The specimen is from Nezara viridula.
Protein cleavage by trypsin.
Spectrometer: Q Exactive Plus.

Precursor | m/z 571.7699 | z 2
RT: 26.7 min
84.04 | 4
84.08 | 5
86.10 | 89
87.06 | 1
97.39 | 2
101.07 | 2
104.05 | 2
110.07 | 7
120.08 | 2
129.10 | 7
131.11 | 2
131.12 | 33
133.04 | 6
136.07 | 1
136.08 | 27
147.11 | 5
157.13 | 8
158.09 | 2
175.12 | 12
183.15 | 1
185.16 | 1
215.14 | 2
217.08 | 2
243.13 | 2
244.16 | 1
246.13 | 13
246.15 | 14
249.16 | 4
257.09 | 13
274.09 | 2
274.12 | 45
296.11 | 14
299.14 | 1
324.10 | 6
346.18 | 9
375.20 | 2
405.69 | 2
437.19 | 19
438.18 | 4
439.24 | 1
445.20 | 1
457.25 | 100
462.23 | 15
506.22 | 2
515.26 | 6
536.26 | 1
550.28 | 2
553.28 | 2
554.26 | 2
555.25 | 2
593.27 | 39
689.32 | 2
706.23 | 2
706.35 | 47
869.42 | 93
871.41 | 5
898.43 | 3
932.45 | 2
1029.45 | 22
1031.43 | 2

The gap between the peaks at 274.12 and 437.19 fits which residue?
The spacing comes out at 163.07. That corresponds to tyrosine (Y), residue mass 163.06.

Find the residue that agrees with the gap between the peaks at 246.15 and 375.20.
The match is glutamate (E): gap 129.05, residue mass 129.04.

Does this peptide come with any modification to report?
Yes - carbamidomethylation on C2.

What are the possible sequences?
#1 IC[Carbamidomethyl]YIMSEAR (99%)

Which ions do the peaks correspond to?
175.12 → y1
246.15 → y2
375.20 → y3
462.23 → y4
593.27 → y5
706.35 → y6
869.42 → y7
1029.45 → y8
274.12 → b2
437.19 → b3
158.09 → y1-NH3
445.20 → y4-NH3
689.32 → y6-NH3
506.22 → y8-H2O^2+
246.13 → a2
217.08 → internal-SE
296.11 → internal-C[Carbamidomethyl]Y-CO
324.10 → internal-C[Carbamidomethyl]Y
84.04 → imm E-H2O
86.10 → imm L/I
104.05 → imm M
133.04 → imm C(cam)
136.08 → imm Y

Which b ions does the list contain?
b2 and b3.